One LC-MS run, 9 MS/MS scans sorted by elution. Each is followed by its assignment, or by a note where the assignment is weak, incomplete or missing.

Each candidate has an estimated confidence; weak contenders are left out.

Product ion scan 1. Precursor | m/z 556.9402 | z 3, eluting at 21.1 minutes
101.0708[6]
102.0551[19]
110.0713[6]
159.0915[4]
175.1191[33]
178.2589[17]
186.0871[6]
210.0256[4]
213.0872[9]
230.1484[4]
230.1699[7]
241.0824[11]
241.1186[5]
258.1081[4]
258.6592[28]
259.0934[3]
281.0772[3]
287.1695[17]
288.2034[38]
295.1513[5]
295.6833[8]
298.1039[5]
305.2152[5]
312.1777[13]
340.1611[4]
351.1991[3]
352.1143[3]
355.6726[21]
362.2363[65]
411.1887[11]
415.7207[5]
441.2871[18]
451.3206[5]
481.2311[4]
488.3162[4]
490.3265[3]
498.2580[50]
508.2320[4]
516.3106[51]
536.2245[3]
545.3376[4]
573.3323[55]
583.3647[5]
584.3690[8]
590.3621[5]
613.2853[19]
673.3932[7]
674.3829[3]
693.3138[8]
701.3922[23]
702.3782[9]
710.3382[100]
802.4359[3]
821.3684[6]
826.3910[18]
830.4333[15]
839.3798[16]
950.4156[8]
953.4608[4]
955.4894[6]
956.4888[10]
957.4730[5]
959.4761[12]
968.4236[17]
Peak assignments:
m/z 175.1191: y1
m/z 312.1777: y2
m/z 498.2580: y3
m/z 613.2853: y4
m/z 710.3382: y5
m/z 355.6726: y5++
m/z 839.3798: y6
m/z 968.4236: y7
m/z 362.2363: b1
m/z 516.3106: b3
m/z 573.3323: b4
m/z 701.3922: b5
m/z 830.4333: b6
m/z 959.4761: b7
m/z 295.1513: y2-NH3
m/z 481.2311: y3-NH3
m/z 241.1186: y3-NH3++
m/z 693.3138: y5-NH3
m/z 821.3684: y6-H2O
m/z 411.1887: y6-H2O++
m/z 950.4156: y7-H2O
m/z 488.3162: a3
m/z 545.3376: a4
m/z 673.3932: a5
m/z 802.4359: a6
m/z 186.0871: internal GQ
m/z 213.0872: internal PD
m/z 241.0824: internal Q[Deamidated]E-H2O
m/z 258.1081: internal QQ[Deamidated]
m/z 259.0934: internal Q[Deamidated]E
m/z 340.1611: internal PGGQ
m/z 536.2245: internal PDWH
m/z 101.0708: Imm-Q
m/z 102.0551: Imm-E
m/z 110.0713: Imm-H
m/z 159.0915: Imm-W
m/z 305.2152: cleaved tag
Likeliest peptide: [TMTpro]-GPGGQQ[Deamidated]EPDWHR (near certain)
Precursor mass error: +0.7 ppm; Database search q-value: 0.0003; Protein match: Papilin (Papln, Q9EPX2); Location: 826-837; Organism: Mus musculus

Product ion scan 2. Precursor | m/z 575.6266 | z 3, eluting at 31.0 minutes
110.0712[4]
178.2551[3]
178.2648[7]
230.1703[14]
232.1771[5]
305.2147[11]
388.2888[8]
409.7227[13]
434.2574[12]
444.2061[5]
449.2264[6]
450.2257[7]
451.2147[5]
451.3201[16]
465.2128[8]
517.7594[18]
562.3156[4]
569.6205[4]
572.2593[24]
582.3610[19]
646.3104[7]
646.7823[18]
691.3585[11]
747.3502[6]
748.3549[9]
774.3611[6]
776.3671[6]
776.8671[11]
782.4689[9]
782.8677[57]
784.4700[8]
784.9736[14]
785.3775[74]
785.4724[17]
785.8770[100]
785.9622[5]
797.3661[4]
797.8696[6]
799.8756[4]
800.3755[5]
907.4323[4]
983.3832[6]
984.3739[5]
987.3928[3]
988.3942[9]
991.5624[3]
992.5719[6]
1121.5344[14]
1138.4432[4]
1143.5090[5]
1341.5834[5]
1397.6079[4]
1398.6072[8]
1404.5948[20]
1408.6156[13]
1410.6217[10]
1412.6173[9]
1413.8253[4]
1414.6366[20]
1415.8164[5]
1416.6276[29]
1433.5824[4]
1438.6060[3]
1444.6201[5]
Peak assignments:
m/z 451.3201: y1
m/z 582.3610: y2
m/z 409.7227: y4++
m/z 517.7594: y6++
m/z 646.3104: y8++
m/z 434.2574: b1
m/z 562.3156: b2
m/z 691.3585: b3
m/z 907.4323: b5
m/z 1143.5090: b7
m/z 569.6205: p-H2O+++
m/z 305.2147: cleaved tag
Likeliest peptide: [TMTpro]-EQESEVDMK[TMTpro] and a sodium ion in place of a proton (+21.982 Da), position not fixed by the fragments (toss-up)

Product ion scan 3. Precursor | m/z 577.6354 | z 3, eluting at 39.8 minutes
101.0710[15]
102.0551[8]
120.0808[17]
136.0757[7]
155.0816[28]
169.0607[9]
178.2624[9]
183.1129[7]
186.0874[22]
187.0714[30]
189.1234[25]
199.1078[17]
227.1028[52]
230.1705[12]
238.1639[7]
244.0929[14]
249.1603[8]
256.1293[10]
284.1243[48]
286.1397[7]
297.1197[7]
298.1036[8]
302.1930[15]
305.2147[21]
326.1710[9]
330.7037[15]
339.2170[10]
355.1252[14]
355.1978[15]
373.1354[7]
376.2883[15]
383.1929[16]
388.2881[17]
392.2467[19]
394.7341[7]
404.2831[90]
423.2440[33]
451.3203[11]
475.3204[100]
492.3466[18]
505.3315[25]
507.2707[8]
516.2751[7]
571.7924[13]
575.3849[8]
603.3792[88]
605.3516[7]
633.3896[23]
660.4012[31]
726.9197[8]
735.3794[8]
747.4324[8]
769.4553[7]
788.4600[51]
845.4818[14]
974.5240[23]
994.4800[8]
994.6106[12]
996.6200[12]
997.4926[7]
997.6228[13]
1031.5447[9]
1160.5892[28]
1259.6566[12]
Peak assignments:
m/z 189.1234: y2
m/z 404.2831: b1
m/z 475.3204: b2
m/z 603.3792: b3
m/z 660.4012: b4
m/z 788.4600: b5
m/z 845.4818: b6
m/z 974.5240: b7
m/z 1031.5447: b8
m/z 1160.5892: b9
m/z 1259.6566: b10
m/z 376.2883: a1
m/z 575.3849: a3
m/z 155.0816: internal GP
m/z 169.0607: internal GE-H2O
m/z 186.0874: internal QG
m/z 187.0714: internal GE
m/z 199.1078: internal PE-CO
m/z 227.1028: internal PE
m/z 244.0929: internal GEG
m/z 284.1243: internal GPE
m/z 286.1397: internal GEV
m/z 326.1710: internal PEV
m/z 373.1354: internal GEGE
m/z 383.1929: internal EVGP
m/z 101.0710: Imm-Q
m/z 102.0551: Imm-E
m/z 305.2147: cleaved tag
Likeliest peptide: [TMTpro]-VAQGQGEGEVGPEVA (near certain)
Precursor mass error: +2.1 ppm; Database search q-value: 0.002; Protein match: NADH dehydrogenase [ubiquinone] 1 beta subcomplex subunit 7 (Ndufb7, Q9CR61); Location: 122-136; Organism: Mus musculus

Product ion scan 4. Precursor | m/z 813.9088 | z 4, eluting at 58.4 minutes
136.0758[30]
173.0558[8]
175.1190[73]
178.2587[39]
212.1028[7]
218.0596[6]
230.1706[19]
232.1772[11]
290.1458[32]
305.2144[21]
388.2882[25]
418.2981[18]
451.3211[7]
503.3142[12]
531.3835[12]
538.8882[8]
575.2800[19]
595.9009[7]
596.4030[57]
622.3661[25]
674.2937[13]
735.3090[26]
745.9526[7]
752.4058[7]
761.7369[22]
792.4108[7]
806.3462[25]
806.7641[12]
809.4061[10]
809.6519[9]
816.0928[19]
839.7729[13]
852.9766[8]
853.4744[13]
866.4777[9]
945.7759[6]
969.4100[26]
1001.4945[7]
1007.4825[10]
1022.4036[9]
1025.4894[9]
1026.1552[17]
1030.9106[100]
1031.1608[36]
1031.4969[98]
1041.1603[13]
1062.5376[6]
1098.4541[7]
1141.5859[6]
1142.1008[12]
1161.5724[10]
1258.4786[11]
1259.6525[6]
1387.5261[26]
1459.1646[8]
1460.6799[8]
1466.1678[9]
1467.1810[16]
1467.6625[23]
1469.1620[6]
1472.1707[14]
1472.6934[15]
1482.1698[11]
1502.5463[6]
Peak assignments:
m/z 175.1190: y1
m/z 290.1458: y2
m/z 575.2800: y5
m/z 735.3090: y6
m/z 806.3462: y7
m/z 969.4100: y8
m/z 1098.4541: y9
m/z 1258.4786: y10
m/z 1387.5261: y11
m/z 1502.5463: y12
m/z 1030.9106: y16++
m/z 418.2981: b1
m/z 531.3835: b2
m/z 538.8882: b4++
m/z 596.4030: b5++
m/z 503.3142: b7+++
m/z 622.3661: b10+++
m/z 1142.1008: b13++
m/z 761.7369: b13+++
m/z 816.0928: b14+++
m/z 839.7729: b15+++
m/z 1022.4036: y16-NH3++
m/z 745.9526: b7-NH3++
m/z 809.4061: p-NH3++++
m/z 218.0596: internal C[Carbamidomethyl]G
m/z 136.0758: Imm-Y
m/z 305.2144: cleaved tag
m/z 809.6519: p-NH3++++ isotope
Likeliest peptide: [TMTpro]-LIIK[TMTpro]DC[Carbamidomethyl]RLEDEC[Carbamidomethyl]EYAC[Carbamidomethyl]GVEDR via the M+1 peak (near certain)
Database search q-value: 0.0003; Protein match: Titin (Ttn, A2ASS6); Location: 14668-14688; Organism: Mus musculus

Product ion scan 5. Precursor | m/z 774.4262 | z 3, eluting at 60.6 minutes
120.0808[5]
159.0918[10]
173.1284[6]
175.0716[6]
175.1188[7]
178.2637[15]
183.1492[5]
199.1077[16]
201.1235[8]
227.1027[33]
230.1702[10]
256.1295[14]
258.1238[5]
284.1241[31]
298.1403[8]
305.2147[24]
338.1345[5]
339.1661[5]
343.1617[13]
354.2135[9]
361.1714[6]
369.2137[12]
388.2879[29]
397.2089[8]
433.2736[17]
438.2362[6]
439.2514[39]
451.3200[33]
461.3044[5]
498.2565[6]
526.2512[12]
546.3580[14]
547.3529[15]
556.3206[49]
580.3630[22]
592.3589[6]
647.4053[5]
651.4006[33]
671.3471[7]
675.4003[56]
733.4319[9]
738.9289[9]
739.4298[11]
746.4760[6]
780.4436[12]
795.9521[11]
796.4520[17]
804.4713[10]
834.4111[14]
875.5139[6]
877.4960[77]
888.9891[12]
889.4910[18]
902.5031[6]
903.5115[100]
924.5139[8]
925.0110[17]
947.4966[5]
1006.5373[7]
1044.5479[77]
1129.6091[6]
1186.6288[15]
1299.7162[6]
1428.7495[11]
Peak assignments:
m/z 175.1188: y1
m/z 556.3206: y6
m/z 671.3471: y7
m/z 834.4111: y8
m/z 947.4966: y9
m/z 1044.5479: y10
m/z 738.9289: y11++
m/z 795.9521: y12++
m/z 888.9891: y13++
m/z 924.5139: y14++
m/z 175.0716: b2
m/z 361.1714: b4
m/z 354.2135: y3-NH3
m/z 256.1295: b3-H2O
m/z 343.1617: b4-H2O
m/z 733.4319: internal WNK[TMTpro]
m/z 804.4713: internal AWNK[TMTpro]
m/z 159.0918: Imm-W
m/z 305.2147: cleaved tag
m/z 739.4298: y11++ isotope
m/z 796.4520: y12++ isotope
m/z 889.4910: y13++ isotope
Likeliest peptide: SSVSLAWNK[TMTpro]PIYDGGAPVR (near certain)
Precursor mass error: +2.9 ppm; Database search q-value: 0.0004; Protein match: Titin (Ttn, A2ASS6); Location: 26806-26824; Organism: Mus musculus

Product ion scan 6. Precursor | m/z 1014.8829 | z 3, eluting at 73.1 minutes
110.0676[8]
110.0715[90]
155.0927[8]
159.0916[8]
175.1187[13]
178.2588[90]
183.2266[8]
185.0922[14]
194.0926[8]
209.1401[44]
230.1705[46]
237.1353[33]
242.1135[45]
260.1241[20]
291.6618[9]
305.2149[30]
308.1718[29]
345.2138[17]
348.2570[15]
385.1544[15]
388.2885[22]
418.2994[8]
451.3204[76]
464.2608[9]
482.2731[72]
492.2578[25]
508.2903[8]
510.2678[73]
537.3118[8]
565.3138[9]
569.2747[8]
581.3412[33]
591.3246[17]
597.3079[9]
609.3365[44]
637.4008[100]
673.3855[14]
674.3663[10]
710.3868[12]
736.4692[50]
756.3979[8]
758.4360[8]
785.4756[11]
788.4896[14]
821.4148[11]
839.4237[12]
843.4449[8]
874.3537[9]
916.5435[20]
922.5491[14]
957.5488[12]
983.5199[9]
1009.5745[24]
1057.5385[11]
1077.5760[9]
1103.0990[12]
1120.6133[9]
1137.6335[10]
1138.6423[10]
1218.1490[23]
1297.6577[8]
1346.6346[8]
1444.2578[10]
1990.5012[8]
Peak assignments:
m/z 451.3204: y1
m/z 637.4008: y2
m/z 736.4692: y3
m/z 922.5491: y4
m/z 1009.5745: y5
m/z 1137.6335: y6
m/z 785.4756: y7++
m/z 260.1241: b3
m/z 510.2678: b5
m/z 609.3365: b6
m/z 710.3868: b7
m/z 839.4237: b8
m/z 1120.6133: y6-NH3
m/z 185.0922: b2-H2O
m/z 242.1135: b3-H2O
m/z 492.2578: b5-H2O
m/z 591.3246: b6-H2O
m/z 821.4148: b8-H2O
m/z 482.2731: a5
m/z 581.3412: a6
m/z 209.1401: internal HV-CO
m/z 237.1353: internal HV
m/z 308.1718: internal GLH
m/z 110.0715: Imm-H
m/z 159.0916: Imm-W
m/z 305.2149: cleaved tag
m/z 1138.6423: y6 isotope
Likeliest peptide: TTGLHVTEYEDNLK[TMTpro]QSWVWK[TMTpro] (near certain)
Precursor mass error: +5.3 ppm; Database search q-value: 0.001; Protein match: Electron transfer flavoprotein-ubiquinone oxidoreductase, mitochondrial (Etfdh, Q921G7); Location: 426-445; Organism: Mus musculus

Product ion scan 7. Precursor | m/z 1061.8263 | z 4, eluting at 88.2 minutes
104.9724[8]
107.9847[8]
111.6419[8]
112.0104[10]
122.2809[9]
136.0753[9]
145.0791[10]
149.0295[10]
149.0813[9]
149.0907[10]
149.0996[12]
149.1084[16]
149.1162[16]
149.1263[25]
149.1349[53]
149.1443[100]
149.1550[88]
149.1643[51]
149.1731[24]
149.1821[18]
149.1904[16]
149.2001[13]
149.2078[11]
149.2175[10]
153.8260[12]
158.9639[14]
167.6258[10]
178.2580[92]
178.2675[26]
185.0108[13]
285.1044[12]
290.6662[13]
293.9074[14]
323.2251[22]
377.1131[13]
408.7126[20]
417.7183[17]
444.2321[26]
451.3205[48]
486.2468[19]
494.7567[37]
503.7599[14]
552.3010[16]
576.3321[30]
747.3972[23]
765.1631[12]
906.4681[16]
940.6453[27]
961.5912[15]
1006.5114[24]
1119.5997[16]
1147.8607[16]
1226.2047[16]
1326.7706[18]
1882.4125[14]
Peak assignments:
m/z 451.3205: y1
m/z 940.6453: y3
m/z 961.5912: y8++
m/z 576.3321: b3
m/z 747.3972: b5
m/z 1006.5114: b8
m/z 1119.5997: b9
Likeliest peptide: [TMTpro]-AEAGNSATLSC[Carbamidomethyl]EVAQAQTEVTWFK[TMTpro]DGK[TMTpro]K[TMTpro] via the M+1 peak (toss-up); or [TMTpro]-AEAGNSATLSC[Carbamidomethyl]EVAQAQ[Deamidated]TEVTWFK[TMTpro]DGK[TMTpro]K[TMTpro] (long shot); or [TMTpro]-AEAGNSATLSC[Carbamidomethyl]EVAQ[Deamidated]AQTEVTWFK[TMTpro]DGK[TMTpro]K[TMTpro] (long shot)
Protein match: Obscurin (Obscn, A2AAJ9); Organism: Mus musculus

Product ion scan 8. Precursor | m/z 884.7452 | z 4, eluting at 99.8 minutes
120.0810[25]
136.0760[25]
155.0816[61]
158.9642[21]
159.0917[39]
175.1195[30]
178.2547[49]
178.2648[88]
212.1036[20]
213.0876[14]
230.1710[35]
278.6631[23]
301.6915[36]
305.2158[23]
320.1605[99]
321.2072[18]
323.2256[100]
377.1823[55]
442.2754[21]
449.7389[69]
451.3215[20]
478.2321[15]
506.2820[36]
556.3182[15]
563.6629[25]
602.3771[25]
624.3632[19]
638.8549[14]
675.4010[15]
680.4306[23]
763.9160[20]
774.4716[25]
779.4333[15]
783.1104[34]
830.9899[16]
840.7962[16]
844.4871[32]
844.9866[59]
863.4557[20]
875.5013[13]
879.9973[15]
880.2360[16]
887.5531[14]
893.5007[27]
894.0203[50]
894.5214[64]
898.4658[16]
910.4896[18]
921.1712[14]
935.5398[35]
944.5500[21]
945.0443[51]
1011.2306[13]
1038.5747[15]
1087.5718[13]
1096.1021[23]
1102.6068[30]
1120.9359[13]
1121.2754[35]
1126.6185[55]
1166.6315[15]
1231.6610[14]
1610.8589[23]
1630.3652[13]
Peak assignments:
m/z 175.1195: y1
m/z 602.3771: y5
m/z 301.6915: y5++
m/z 893.5007: y17++
m/z 783.1104: y19+++
m/z 1231.6610: y20++
m/z 921.1712: y23+++
m/z 675.4010: b4
m/z 774.4716: b5
m/z 887.5531: b6
m/z 875.5013: b11++
m/z 1038.5747: b15++
m/z 879.9973: p-H2O++++
m/z 880.2360: p-NH3++++
m/z 305.2158: cleaved tag
Likeliest peptide: [TMTpro]-AEIGVIEGDK[TMTpro]EAASPGLMTVLQDTLGRR via the M+1 peak (very likely)
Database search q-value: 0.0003; Protein match: Advillin (Avil, O88398); Location: 203-230; Organism: Mus musculus

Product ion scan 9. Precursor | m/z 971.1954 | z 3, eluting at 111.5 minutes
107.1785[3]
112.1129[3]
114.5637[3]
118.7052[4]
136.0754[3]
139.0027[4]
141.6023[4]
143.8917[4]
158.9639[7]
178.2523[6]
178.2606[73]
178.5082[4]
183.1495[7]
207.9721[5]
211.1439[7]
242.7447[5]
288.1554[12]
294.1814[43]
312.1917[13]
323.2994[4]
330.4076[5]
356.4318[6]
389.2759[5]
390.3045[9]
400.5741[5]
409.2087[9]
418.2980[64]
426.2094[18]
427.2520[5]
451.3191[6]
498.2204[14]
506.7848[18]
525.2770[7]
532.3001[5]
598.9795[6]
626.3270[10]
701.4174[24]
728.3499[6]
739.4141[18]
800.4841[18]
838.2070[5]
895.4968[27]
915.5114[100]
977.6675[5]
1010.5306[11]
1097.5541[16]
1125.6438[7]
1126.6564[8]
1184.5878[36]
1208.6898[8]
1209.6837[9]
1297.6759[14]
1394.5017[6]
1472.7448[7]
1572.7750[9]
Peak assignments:
m/z 426.2094: y4
m/z 525.2770: y5
m/z 626.3270: y6
m/z 739.4141: y7
m/z 895.4968: y9
m/z 1010.5306: y10
m/z 1097.5541: y11
m/z 1184.5878: y12
m/z 1297.6759: y13
m/z 1572.7750: y16
m/z 418.2980: b1
m/z 701.4174: b4
m/z 800.4841: b5
m/z 915.5114: b6
m/z 1125.6438: b8
m/z 1208.6898: b9-H2O
m/z 390.3045: a1
m/z 183.1495: internal PL-CO
m/z 211.1439: internal PL
m/z 288.1554: internal SSL
m/z 294.1814: internal PLT-H2O
m/z 312.1917: internal PLT
m/z 498.2204: internal PADVD
m/z 1126.6564: b8 isotope
m/z 1209.6837: b9-H2O isotope
Likeliest peptide: [TMTpro]-IPADVDPLTITSSLSSDGVLTVN[Ammonia-loss]GPR (likely)

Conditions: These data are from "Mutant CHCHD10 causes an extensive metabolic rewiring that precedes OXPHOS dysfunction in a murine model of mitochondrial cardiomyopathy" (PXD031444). Organism of origin: Mus musculus. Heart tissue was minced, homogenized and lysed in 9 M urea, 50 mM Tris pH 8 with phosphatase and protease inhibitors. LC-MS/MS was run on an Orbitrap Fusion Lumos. Sample details: material: heart. Proteolysis: trypsin. MS instrument: Orbitrap Fusion Lumos | fragmentation: HCD.